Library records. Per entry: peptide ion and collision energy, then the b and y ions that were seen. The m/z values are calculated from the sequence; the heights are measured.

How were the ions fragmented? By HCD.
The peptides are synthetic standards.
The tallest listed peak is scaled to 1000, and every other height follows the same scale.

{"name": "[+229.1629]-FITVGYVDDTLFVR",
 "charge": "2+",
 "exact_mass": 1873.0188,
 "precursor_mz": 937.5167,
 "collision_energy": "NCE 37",
 "peaks": [[377.239,1000,"b1"],[635.388,1000,"y5"],[591.370,620,"b3"],[750.414,560,"y6"],[490.323,530,"b2"],[175.119,460,"y1"],[1184.595,380,"y10"],[1384.711,340,"y12"],[747.460,310,"b5"],[910.524,290,"b6"],[690.439,280,"b4"],[1497.795,220,"y13"],[1239.646,190,"b9"],[1283.663,170,"y11"],[1124.619,140,"b8"],[1009.592,130,"b7"],[1340.694,120,"b10"],[865.441,80,"y7"],[964.510,80,"y8"],[1127.573,80,"y9"],[274.187,70,"y2"],[421.256,70,"y3"],[534.340,70,"y4"],[1453.778,60,"b11"],[1699.914,40,"b13"],[1600.846,30,"b12"]]}

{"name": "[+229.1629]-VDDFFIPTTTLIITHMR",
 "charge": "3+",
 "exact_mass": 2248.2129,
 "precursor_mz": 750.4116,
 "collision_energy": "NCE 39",
 "peaks": [[853.429,1000,"b5"],[706.361,710,"b4"],[559.292,530,"b3"],[966.513,460,"b6"],[1283.714,420,"y11"],[770.434,310,"y6"],[657.350,280,"y5"],[883.518,180,"y7"],[544.266,160,"y4"],[1085.614,160,"y9"],[984.566,150,"y8"],[1186.661,110,"y10"],[175.119,70,"y1"],[443.218,70,"y3"],[444.266,60,"b2"],[306.159,50,"y2"],[329.239,40,"b1"],[385.721,20,"y6(2+)"],[642.361,20,"y11(2+)"],[1396.798,20,"y12"],[543.310,10,"y9(2+)"]]}

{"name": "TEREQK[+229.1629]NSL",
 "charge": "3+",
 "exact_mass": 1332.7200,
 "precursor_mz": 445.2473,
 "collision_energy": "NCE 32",
 "peaks": [[558.304,1000,"b7(2+)"],[501.283,940,"b6(2+)"],[601.820,390,"b8(2+)"],[132.102,270,"y1"],[219.134,270,"y2"],[552.322,220,"y7(2+)"],[616.843,180,"y8(2+)"],[516.241,100,"b4"],[387.199,90,"b3"],[231.098,70,"b2"],[644.300,60,"b5"],[690.435,40,"y4"]]}

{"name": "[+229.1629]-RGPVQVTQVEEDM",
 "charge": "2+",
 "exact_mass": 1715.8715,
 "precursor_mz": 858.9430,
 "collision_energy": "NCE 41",
 "peaks": [[548.327,1000,"b8(2+)"],[484.298,450,"b7(2+)"],[433.774,240,"b6(2+)"],[150.058,230,"y1"],[767.473,210,"b5"],[265.085,170,"y2"],[386.271,170,"b1"],[597.861,170,"b9(2+)"],[662.383,170,"b10(2+)"],[1095.647,150,"b8"],[967.589,140,"b7"],[639.414,110,"b4"],[866.541,90,"b6"],[784.418,60,"b12(2+)"],[443.293,50,"b2"],[726.904,30,"b11(2+)"],[1323.758,20,"b10"],[394.128,10,"y3"]]}

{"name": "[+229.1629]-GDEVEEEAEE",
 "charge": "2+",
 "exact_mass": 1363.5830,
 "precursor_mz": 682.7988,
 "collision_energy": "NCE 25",
 "peaks": [[1017.457,1000,"b7"],[759.372,964,"b5"],[1088.495,947,"b8"],[888.415,858,"b6"],[630.330,821,"b4"],[148.060,518,"y1"],[277.103,429,"y2"],[348.140,250,"y3"],[1217.537,161,"b9"],[531.261,143,"b3"],[477.183,89,"y4"],[402.219,36,"b2"],[606.225,36,"y5"],[735.268,36,"y6"]]}

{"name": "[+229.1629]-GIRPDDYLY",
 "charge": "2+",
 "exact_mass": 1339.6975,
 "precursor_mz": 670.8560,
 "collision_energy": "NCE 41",
 "peaks": [[442.245,1000,"b6(2+)"],[384.732,440,"b5(2+)"],[883.484,230,"b6"],[400.276,110,"b2"],[523.777,100,"b7(2+)"],[182.081,70,"y1"],[287.192,50,"b1"],[768.457,40,"b5"],[1046.547,40,"b7"],[295.165,30,"y2"],[327.218,20,"b4(2+)"],[556.377,20,"b3"],[580.319,20,"b8(2+)"]]}

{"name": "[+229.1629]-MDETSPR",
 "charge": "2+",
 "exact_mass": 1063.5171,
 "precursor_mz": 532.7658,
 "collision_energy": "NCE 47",
 "peaks": [[175.119,1000,"y1"],[476.238,830,"b2"],[460.251,420,"y4"],[605.280,420,"b3"],[589.294,386,"y5"],[272.172,364,"y2"],[706.328,318,"b4"],[359.204,159,"y3"],[793.360,148,"b5"],[704.321,125,"y6"]]}